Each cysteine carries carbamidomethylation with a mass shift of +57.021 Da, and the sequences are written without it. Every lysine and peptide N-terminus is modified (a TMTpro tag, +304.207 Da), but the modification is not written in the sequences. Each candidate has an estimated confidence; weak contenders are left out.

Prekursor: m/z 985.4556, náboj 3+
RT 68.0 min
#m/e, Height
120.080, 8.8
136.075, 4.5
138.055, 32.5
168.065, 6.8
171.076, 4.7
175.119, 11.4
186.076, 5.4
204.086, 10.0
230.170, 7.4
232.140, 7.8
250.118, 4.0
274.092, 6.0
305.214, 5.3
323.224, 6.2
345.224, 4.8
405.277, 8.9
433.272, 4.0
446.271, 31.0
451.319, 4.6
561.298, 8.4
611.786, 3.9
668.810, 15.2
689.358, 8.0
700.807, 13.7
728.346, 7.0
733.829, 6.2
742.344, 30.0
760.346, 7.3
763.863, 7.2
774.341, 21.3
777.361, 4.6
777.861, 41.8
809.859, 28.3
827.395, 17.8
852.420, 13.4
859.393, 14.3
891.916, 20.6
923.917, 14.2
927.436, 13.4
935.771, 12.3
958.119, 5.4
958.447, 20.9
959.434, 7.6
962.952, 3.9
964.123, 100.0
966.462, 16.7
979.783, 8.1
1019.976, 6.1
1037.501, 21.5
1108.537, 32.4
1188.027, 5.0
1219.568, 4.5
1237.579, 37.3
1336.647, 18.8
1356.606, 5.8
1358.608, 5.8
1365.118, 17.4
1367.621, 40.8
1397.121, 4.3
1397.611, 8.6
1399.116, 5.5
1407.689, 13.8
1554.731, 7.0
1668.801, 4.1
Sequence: QM(+15.99)REM(+31.99)EENFAVEAANYQDTIGR, probability 85%
Modifications: oxidation on M2 and dioxidation on M5 | Molecular formula: C116[13C]7H193N33[15N]2O45S2 | Error: -1.9 ppm | Share of listed intensity explained: 54% | Bond coverage: 17 of 21 | Protein: Vimentin (VIM, P08670) | Residues: 343-364 | Protein's organism: Homo sapiens
Fragment matches:
120.080 F immonium
136.075 Y immonium
175.119 y1
232.140 y2
305.214 intact tag
345.224 y3
405.277 a1
433.272 b1
446.271 y4
561.298 y5
689.358 y6
700.807 b8++
774.341 b9++
809.859 b10++
852.420 y7
859.393 b11++
923.917 b12++
959.434 b13++
964.123 prec-CH4SO+++
966.462 y8
979.783 prec-NH3+++
1037.501 y9
1108.537 y10
1188.027 y20++
1219.568 y11-H2O
1237.579 y11
1336.647 y12
1407.689 y13
1668.801 y15

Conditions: Source organism: Homo sapiens. The digest was prepared with trypsin. Spectra from Orbitrap Exploris 480, fragmentation method HCD.